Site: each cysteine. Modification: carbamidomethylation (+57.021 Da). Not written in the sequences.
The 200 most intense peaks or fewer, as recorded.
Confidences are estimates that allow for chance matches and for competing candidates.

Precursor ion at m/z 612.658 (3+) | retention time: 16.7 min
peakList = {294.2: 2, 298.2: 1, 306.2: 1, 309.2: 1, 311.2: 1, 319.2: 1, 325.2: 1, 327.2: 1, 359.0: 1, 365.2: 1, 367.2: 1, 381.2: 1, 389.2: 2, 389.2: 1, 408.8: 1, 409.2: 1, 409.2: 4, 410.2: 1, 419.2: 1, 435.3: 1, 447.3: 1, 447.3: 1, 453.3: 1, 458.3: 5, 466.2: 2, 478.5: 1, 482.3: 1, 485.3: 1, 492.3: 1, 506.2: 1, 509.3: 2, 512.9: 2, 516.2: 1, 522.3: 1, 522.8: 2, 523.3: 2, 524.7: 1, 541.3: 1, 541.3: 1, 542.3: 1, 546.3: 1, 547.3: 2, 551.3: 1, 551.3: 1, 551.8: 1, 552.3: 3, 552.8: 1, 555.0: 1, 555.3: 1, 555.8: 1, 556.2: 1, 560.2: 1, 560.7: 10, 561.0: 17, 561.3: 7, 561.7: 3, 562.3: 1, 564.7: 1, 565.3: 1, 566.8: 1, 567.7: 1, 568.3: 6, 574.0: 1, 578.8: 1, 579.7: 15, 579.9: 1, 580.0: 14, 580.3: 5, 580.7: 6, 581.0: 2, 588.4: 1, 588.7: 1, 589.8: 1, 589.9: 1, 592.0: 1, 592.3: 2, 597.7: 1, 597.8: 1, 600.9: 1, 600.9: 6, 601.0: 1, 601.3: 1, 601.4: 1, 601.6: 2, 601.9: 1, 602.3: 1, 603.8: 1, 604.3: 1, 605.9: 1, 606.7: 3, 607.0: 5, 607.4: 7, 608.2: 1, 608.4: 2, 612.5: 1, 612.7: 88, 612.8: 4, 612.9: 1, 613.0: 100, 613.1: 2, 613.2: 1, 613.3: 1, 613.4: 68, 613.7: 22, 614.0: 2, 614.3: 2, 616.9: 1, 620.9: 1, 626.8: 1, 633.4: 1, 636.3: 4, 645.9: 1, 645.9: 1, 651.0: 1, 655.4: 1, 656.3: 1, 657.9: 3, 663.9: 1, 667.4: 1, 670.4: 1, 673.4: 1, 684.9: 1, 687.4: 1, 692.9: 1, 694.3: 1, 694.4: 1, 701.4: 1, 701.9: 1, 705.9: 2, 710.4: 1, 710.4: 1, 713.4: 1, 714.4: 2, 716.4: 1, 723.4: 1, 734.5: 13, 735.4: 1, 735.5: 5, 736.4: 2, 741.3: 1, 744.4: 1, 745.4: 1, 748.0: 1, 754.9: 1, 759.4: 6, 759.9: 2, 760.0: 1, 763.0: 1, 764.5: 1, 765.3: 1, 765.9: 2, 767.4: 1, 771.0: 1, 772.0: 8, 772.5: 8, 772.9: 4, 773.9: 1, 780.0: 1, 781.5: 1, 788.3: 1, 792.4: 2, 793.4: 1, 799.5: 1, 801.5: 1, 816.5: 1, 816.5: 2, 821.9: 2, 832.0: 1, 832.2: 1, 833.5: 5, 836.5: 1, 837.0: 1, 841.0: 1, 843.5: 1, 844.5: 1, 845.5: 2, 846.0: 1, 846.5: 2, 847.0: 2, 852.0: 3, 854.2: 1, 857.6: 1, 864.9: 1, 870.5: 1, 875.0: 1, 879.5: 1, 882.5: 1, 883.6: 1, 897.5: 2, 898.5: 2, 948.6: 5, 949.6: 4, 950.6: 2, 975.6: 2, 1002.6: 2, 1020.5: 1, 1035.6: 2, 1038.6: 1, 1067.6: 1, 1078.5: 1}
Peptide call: VGHDNLVGEVIRIDGDK, confident
Chemical formula: C78H130N24O27
Calculated mass: 1834.9537 Da
Species: Saccharomyces cerevisiae
Residues whose order the peaks leave open: V7-G8, I11-R12, I13-D14, G15-D16
Marked peaks:
319.2	y3
547.3	y5
816.5	y7
458.3	y8²⁺
522.8	y9²⁺
600.9	y11²⁺
714.4	y13²⁺
772.0	y14²⁺
561.0	y15³⁺
579.7	y16³⁺
294.2	b3
409.2	b4
523.3	b5
636.3	b6
792.4	b8
1020.5	b10
759.4	b14²⁺
845.5	b16²⁺
607.0	precursor-H2O³⁺
410.2	b4 isotope
793.4	b8 isotope

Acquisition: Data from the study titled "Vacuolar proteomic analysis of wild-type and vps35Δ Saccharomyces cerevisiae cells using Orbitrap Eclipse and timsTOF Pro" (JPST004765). The sample originates from Saccharomyces cerevisiae. The digest was prepared with trypsin. MS2 resolution: low (0.5 m/z tolerance).